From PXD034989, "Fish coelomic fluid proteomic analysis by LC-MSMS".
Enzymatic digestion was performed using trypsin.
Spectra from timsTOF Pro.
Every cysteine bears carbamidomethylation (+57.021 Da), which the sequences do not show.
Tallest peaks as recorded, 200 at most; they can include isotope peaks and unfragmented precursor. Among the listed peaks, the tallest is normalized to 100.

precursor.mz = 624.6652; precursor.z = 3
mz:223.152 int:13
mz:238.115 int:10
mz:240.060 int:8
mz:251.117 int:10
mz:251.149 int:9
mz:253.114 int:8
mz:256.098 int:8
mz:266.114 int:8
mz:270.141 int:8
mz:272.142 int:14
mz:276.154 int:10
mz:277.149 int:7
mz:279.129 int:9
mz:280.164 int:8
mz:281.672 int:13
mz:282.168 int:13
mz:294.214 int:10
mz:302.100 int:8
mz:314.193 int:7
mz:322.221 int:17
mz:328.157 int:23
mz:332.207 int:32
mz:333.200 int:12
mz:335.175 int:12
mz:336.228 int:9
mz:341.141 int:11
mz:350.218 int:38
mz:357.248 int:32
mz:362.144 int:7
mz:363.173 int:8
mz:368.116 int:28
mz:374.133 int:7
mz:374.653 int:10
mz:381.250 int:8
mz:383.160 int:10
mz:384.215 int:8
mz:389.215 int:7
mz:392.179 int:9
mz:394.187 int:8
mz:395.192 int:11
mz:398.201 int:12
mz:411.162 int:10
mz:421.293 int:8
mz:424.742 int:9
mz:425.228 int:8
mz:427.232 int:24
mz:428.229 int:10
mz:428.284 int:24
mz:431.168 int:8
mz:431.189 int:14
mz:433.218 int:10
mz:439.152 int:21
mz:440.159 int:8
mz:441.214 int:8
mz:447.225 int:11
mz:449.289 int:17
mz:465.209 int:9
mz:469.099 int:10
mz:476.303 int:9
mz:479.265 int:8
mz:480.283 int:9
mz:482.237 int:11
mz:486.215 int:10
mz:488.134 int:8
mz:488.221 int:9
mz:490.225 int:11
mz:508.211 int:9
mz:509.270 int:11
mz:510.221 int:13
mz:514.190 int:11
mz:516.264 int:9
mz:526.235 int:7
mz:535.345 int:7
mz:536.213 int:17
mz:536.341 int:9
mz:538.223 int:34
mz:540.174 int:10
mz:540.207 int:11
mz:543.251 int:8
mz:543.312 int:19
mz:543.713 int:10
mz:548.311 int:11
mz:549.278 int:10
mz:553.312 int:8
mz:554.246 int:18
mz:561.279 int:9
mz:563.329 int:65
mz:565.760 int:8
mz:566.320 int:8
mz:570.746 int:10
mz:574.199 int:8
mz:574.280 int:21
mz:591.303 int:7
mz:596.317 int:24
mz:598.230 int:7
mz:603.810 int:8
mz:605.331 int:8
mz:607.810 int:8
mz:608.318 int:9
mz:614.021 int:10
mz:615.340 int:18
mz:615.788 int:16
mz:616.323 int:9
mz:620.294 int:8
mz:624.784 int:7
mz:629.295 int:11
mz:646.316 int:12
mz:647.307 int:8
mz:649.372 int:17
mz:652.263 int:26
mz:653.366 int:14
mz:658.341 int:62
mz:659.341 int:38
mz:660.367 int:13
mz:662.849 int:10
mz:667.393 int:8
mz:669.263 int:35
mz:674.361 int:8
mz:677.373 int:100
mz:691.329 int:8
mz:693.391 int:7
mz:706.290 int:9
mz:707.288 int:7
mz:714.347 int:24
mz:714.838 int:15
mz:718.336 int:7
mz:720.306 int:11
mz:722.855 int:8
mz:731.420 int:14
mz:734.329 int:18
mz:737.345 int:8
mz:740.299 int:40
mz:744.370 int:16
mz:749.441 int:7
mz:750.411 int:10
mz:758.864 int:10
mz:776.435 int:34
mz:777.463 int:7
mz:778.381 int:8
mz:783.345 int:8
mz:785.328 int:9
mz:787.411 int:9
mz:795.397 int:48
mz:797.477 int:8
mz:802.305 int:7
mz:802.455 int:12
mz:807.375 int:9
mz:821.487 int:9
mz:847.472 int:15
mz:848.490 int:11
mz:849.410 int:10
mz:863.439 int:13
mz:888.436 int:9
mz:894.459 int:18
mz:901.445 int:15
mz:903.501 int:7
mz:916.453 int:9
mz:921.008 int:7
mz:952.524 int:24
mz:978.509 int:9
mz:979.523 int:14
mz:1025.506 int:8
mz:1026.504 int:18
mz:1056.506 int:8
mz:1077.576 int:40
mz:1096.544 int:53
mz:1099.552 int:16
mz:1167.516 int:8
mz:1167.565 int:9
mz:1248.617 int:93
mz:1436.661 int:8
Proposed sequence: HLVVNNVAMVHDDAPLK
Reliability: 0.99
PTMs: none
Chemical formula: C82H134N24O24S
Calculated monoisotopic mass: 1870.9724 Da
Matched intensity: 34%
Bond coverage: 14 of 16
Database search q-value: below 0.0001
Observed mass: 1870.974 Da
Residues the ladder does not order: H1-L2, P15-L16
Assigned peaks:
223.152,a2+
251.149,b2+
282.168,b5++
302.100,int(DDA)
322.221,a3+
332.207,b3-H2O+
350.218,b3+
357.248,y3+
368.116,int(HDD)
398.201,y7++
421.293,a4+
428.284,y4+
449.289,b4+
543.312,y5+
563.329,b5+
646.316,y12-H2O++
649.372,a6+
658.341,y6+
659.341,y6+ iso1
677.373,b6+
714.347,b13-NH3++
722.855,b13++
776.435,b7+
778.381,y7-NH3+
795.397,y7+
847.472,b8+
863.439,b16++
894.459,y8+
978.509,b9+
1025.506,y9+
1077.576,b10+
1096.544,y10+